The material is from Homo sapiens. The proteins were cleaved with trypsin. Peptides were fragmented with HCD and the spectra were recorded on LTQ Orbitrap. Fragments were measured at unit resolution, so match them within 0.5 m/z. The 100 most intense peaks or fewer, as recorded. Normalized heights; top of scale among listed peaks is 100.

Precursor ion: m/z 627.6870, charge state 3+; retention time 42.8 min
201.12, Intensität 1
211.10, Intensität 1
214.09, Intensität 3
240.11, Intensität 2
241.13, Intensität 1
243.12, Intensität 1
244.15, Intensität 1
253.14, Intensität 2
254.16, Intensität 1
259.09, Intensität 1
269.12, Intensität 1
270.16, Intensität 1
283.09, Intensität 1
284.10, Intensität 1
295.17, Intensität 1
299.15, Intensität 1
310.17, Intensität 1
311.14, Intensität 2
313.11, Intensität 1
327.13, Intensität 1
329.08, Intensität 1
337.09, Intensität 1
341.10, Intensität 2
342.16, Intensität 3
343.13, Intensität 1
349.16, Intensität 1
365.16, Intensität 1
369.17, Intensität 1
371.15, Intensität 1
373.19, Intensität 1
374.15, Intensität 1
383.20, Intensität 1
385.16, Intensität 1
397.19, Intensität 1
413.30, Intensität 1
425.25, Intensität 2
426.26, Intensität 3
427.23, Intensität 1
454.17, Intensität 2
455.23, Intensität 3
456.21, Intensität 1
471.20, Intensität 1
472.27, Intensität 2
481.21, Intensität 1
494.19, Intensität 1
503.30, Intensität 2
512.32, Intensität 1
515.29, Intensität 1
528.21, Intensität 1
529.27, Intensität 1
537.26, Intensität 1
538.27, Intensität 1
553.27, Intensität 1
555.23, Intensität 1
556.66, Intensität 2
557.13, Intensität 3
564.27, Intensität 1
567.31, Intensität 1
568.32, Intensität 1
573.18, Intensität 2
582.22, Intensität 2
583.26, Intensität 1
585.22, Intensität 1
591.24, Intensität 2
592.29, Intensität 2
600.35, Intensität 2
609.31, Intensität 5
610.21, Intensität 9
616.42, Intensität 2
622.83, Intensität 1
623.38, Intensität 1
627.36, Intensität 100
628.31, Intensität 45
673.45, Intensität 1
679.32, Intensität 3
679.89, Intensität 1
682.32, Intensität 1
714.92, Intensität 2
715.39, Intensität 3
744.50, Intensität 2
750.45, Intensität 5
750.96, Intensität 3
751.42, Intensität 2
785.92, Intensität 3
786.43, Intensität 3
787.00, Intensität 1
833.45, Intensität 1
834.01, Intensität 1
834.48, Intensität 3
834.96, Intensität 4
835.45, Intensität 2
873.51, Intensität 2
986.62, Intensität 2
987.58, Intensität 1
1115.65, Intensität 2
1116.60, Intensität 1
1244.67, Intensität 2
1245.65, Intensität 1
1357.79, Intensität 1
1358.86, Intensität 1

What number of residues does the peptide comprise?
Peptide length = 17 residues.

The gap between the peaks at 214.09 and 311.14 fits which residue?
For a gap of 97.05, the match is proline (P), with residue mass 97.05.

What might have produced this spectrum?
  VNPAAALEELEKIEKAR (confidence 99%)

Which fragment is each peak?
503.30 is y4; 616.42 is y5; 744.50 is y6; 873.51 is y7; 986.62 is y8; 1115.65 is y9; 1244.67 is y10; 622.83 is y10²⁺; 1357.79 is y11; 679.32 is y11²⁺; 715.39 is y12²⁺; 750.45 is y13²⁺; 786.43 is y14²⁺; 834.96 is y15²⁺; 557.13 is y15³⁺; 214.09 is b2; 311.14 is b3; 365.16 is b4-NH3; 425.25 is a5; 987.58 is y8 M+1; 1116.60 is y9 M+1; 1245.65 is y10 M+1; 1358.86 is y11 M+1

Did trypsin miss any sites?
Cleavage was missed after K12 and K15, for a total of 2.